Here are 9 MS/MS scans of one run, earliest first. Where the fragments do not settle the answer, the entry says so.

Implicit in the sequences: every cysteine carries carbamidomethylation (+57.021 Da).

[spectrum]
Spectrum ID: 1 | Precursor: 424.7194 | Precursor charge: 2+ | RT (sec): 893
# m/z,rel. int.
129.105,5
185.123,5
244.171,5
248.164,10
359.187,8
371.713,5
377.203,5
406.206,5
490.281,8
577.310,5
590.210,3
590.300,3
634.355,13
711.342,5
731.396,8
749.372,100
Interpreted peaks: y4 (490.28)
What it could be:
  KDDMLAR 0.60
  other 0.40

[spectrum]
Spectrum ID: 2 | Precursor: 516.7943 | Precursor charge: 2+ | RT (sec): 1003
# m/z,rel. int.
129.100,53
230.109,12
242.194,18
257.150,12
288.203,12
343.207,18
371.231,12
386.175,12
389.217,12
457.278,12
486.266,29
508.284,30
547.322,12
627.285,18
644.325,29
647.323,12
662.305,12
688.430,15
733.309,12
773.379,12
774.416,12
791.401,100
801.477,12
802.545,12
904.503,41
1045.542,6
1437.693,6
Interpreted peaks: y3 +NQK (389.22), y4 +P (486.27), y6 +GT (644.33), y7 +F (791.40), y8 +L (904.50), b2 +KL (242.19), b5 +FGT (547.32), y1-H2O (129.10), y6-NH3 (627.29), y7-H2O (773.38), b3-H2O (371.23), p-NH3²⁺ (508.28)
What it could be:
  KLFGTPNQK 0.99
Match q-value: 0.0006

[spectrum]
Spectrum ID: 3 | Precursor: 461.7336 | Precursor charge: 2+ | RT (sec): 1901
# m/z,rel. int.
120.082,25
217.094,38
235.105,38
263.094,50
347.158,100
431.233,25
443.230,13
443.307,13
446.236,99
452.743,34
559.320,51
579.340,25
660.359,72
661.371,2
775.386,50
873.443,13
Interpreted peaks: y3 +GDR (347.16), y4 +V (446.24), y5 +L (559.32), y6 +T (660.36), y7 +D (775.39), b2 +FD (263.09), a2 (235.11), p-H2O²⁺ (452.74), imm. F (120.08), y6 13C (661.37)
What it could be:
  FDTLVGDR 0.95
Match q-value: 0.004

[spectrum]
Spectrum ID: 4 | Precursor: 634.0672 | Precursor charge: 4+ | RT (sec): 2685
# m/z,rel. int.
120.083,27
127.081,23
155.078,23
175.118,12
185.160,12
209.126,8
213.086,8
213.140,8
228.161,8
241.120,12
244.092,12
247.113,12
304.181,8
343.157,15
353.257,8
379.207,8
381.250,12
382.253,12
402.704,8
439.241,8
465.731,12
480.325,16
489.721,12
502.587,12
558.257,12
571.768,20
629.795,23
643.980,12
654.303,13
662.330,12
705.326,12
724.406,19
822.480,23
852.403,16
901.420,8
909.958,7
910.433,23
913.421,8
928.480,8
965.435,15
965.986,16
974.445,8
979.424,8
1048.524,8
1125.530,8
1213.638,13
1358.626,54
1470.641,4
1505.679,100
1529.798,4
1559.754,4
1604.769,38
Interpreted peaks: -
What it could be: none found

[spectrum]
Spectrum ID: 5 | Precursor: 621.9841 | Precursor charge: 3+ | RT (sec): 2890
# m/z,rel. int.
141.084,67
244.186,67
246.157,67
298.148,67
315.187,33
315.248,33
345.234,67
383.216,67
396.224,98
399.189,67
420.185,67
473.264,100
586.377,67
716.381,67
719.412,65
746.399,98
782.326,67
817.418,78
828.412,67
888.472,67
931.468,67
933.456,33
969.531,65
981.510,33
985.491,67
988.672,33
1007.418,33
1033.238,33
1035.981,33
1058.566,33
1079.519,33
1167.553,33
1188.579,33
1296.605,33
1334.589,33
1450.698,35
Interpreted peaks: y2 +AR (246.16), y3 +V (345.23), y4 +Q (473.26), y5 +L (586.38), y6 +C (746.40), y7 +A (817.42), y8 +N (931.47), y13 (1450.70), b9 (933.46), y9-NH3 (985.49), y12-NH3 (1334.59), b3-NH3 (298.15), b4-H2O (396.22), int YANA (420.19)
What it could be:
  LNSVVGEYANACLQVAR 0.99
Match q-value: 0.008

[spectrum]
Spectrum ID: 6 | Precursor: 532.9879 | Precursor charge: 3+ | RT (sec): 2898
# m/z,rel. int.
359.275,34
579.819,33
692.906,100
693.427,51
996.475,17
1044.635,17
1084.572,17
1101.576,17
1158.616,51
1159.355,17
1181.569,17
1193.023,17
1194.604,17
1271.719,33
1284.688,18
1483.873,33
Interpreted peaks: y3 +LVK (359.28), y10 (1158.62), y10²⁺ (579.82), y11 +L (1271.72), y12²⁺ +I (692.91), y13 +V (1483.87), y9-NH3 (1084.57)
What it could be:
  IVILGGNWKQELVK 0.90
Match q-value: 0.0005

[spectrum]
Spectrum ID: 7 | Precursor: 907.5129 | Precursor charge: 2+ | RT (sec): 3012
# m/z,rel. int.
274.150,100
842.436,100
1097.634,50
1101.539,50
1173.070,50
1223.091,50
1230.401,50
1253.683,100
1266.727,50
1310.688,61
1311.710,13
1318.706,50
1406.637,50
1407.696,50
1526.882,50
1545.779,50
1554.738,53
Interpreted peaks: b8 (842.44), b12 (1253.68), b13 +G (1310.69), b13 13C (1311.71)
What it could be:
  GSRVEIEAIAVQGPFIK 0.60
  other 0.40

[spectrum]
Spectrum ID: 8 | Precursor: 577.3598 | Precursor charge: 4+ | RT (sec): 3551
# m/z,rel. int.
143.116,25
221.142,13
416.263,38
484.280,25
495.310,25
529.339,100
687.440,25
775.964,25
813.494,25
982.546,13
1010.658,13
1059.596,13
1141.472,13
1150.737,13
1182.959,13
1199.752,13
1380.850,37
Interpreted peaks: y3 +QLR (416.26), y4 +L (529.34), y7 +GNL (813.49), b5 (484.28), b14 (1380.85), b16²⁺ +LG (775.96)
What it could be:
  GKGQLPPGPKPLPILGNLLQLR 0.90
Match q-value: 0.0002

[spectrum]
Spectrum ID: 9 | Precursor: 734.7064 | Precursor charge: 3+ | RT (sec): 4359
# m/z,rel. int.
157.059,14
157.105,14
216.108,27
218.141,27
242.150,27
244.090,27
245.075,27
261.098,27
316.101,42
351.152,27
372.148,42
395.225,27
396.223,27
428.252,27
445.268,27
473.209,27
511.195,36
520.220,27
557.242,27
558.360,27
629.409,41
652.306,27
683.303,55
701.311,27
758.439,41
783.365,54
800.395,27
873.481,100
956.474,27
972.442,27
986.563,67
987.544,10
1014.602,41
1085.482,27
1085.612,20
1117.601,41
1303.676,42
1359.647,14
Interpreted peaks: y4 (445.27), y5 +I (558.36), y6 +A (629.41), y7 +E (758.44), y8 +D (873.48), y9 +L (986.56), y10 +M (1117.60), y12 +GE (1303.68), y12²⁺ (652.31), b2 +NE (244.09), b4 +GA (372.15), b5 +T (473.21), b7 +VE (701.31), b8 +V (800.40), b10 +VG (956.47), b11 +E (1085.48), y4-NH3 (428.25), b7-H2O (683.30), b8-NH3 (783.37), int IQ (242.15), int DE (245.08)
What it could be:
  NEGATVEVVGEMLDEAIQVAK 0.99
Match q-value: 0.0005

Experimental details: Enzyme: trypsin.